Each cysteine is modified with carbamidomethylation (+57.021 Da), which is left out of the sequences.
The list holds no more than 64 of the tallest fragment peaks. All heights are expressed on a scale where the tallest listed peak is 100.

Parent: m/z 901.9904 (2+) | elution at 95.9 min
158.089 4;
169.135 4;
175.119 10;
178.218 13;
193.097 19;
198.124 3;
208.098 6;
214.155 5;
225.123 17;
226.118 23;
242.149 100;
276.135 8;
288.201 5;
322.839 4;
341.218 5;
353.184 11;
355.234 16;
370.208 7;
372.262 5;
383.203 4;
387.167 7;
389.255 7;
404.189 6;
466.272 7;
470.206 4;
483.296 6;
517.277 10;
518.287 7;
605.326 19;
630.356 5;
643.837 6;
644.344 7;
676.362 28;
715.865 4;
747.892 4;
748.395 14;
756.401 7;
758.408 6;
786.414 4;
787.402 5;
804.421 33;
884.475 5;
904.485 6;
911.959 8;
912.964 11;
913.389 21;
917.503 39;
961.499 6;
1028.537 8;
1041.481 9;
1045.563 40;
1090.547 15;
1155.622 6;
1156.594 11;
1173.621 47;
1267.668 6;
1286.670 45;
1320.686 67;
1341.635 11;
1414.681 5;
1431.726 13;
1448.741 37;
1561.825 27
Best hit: LQIQFQQLQASETLR 0.99
Calculated monoisotopic mass: 1801.9686 Da | Precursor error: -1.3 ppm | Protein's organism: Homo sapiens | Order taken from the database: L1-Q2
Assignments: 158.089 y1-NH3, 175.119 y1, 214.155 a2, 225.123 b2-NH3, 242.149 b2, 276.135 internal-QF, 288.201 y2, 355.234 b3, 370.208 internal-QIQ, 389.255 y3, 404.189 internal-QFQ, 466.272 b4-NH3, 483.296 b4, 517.277 internal-QIQF, 518.287 y4, 605.326 y5, 630.356 b5, 676.362 y6, 715.865 y12-H2O++, 758.408 b6, 786.414 y7-H2O, 787.402 y7-NH3, 804.421 y7, 917.503 y8, 1028.537 y9-NH3, 1045.563 y9, 1155.622 y10-H2O, 1156.594 y10-NH3, 1173.621 y10, 1267.668 b11-H2O, 1320.686 y11, 1431.726 y12-NH3, 1448.741 y12, 1561.825 y13
Apparently also in the isolation window: EYPQPVGEGVPSLEFR (2+), giving 748.395 y6, 904.485 y8, 1090.547 y10, 1286.670 y12

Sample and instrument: Sample organism: Homo sapiens. Sample details: material: retinal pigment epithelium, organelle-enriched fraction; clinical group: no AMD (Minnesota Grading System stage 1). Protease used: trypsin. Instrument of acquisition: Orbitrap Fusion Lumos.